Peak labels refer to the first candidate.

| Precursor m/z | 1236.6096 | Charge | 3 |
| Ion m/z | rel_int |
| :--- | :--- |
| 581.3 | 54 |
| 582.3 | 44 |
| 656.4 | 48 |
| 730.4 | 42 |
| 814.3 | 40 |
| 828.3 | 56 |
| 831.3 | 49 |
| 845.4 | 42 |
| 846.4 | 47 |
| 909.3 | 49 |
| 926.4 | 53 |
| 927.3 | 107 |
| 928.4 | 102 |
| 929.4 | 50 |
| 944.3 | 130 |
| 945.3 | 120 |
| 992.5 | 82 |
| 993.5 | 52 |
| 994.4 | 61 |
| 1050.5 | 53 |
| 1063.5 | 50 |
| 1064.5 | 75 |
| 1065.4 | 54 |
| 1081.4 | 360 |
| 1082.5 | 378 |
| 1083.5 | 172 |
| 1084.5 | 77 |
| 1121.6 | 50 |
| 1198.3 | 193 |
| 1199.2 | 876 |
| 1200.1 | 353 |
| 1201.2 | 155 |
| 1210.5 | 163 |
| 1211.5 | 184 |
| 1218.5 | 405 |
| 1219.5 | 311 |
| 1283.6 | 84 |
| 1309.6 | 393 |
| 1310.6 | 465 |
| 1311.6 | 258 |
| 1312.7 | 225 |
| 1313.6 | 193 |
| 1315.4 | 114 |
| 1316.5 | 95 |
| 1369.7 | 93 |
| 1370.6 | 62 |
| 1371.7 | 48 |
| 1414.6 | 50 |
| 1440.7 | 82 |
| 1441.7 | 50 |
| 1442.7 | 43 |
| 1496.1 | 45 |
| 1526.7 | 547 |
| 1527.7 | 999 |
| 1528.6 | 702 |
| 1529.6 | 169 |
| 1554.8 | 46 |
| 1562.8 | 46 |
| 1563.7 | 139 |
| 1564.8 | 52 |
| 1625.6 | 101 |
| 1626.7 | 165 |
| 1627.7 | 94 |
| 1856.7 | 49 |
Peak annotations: 828.3 y6, 1856.7 y16, 1050.5 y18++ +GW, 1199.2 y21++ +PIS, 994.4 b9, 656.4 b12++ +AFV, 926.4 b17++, 1440.7 b27++, 1563.7 y28++ or b29++
Potential peptides:
  K(+6.02)IGYNPDTVAFVPISGWNGDNMLEPSANMPWFK(+6.02), probability 0.65
  none of these, probability 0.35
Neutral mass: 3706.807 Da

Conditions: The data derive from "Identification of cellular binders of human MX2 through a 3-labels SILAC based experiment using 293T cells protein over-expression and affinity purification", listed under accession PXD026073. Taxonomy: Homo sapiens. Recorded for this sample: strain: 293T; material: cell lysate; extract: streptavidin affinity purification. The enzyme used for digestion was trypsin. Source instrument: LTQ Orbitrap Velos. Fragments were measured at unit resolution, so match them within 0.5 m/z.